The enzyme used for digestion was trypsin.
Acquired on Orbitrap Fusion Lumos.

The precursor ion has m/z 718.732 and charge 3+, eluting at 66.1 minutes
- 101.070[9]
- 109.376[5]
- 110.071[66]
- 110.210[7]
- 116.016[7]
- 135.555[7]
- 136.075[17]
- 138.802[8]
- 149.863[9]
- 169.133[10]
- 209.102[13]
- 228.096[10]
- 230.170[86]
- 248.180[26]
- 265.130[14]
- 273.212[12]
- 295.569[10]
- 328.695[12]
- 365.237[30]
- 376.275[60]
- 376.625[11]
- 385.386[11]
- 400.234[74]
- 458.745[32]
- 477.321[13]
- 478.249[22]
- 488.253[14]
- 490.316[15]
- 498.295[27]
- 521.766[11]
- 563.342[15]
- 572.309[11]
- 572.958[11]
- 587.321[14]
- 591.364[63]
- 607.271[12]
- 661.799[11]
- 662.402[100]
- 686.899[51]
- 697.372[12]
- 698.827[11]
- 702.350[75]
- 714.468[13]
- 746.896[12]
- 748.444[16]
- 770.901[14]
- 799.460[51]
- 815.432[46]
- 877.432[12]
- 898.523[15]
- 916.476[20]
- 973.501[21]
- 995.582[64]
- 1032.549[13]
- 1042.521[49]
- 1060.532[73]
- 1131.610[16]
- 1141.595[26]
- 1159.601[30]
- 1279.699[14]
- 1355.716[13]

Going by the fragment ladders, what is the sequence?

The precursor ion at m/z 718.732 carries charge 3+, so its neutral mass is 2153.174 Da.

y series, C-terminal residue first, counted from water plus a proton (19.018):
y1 376.275: +357.257 = K(+229.16)
y2 477.321: +101.046 = T
y3 591.364: +114.043 = N
y4 662.402: +71.038 = A
y5 799.460: +137.058 = H
y6 898.523: +99.063 = V
y7 995.582: +97.059 = P
Beyond the last y ion, up to the whole peptide (MH+): 1158.60 = residues left unassigned

Here is the b series, read from the N-terminus and starting from a proton (1.007):
b2 488.253: +487.246 = tentatively E + E, after taking off the terminal +229.16
b3 587.321: +99.068 = V
b4 702.350: +115.029 = D
b5 815.432: +113.082 = L/I
b6 916.476: +101.044 = T
b7 973.501: +57.025 = G
b8 1060.532: +87.031 = S
b9 1159.601: +99.069 = V
b11 1355.716: +196.115 = a gap, perhaps P + V

Combined: [487.246 Da]VDLTGSVPVHANTK[+229.1629]. These steps give only the mass of each gap. L is written for L/I.

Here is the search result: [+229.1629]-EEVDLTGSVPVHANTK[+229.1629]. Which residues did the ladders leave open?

[+229.1629]-EE accounts for the 487.246 gap (calc. 487.248).
Its calculated mass is 2153.173 Da, and the precursor gives 2153.174.

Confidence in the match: 99%
Peaks accounted for: 376.275 y1; 477.321 y2; 591.364 y3; 662.402 y4; 799.460 y5; 400.234 y5²⁺; 898.523 y6; 995.582 y7; 498.295 y7²⁺; 488.253 b2; 587.321 b3; 702.350 b4; 815.432 b5; 916.476 b6; 973.501 b7; 1060.532 b8; 1159.601 b9; 1355.716 b11; 746.896 b12²⁺; 1042.521 b8-H2O; 1141.595 b9-H2O; 1131.610 a9; 209.102 int(HA); 110.071 immonium H; 230.170 intact tag